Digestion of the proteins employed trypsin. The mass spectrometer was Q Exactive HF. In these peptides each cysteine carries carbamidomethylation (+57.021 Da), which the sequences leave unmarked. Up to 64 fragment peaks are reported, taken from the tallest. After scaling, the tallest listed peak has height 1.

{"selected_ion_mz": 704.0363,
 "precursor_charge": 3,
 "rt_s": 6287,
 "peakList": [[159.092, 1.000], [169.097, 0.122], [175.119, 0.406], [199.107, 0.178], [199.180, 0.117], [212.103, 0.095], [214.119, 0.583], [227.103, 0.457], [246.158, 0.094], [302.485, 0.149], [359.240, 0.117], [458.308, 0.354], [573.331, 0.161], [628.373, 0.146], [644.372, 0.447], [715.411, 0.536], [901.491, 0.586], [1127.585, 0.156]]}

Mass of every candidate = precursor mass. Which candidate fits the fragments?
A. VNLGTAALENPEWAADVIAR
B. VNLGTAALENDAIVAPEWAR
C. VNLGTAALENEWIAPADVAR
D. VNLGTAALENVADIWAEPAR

Answer: A
Count the b and y ions that match: 10 for A, 4 for B, 4 for C and 4 for D.

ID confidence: 99%
Identified fragments:
ion	m/z
y1	175.12
y2	246.16
y3	359.24
y4	458.31
y5	573.33
y6	644.37
y7	715.41
y8	901.49
y10	1127.59
b2	214.12
internal-PE-CO	199.11
internal-NP	212.10
internal-PE	227.10
Imm-W	159.09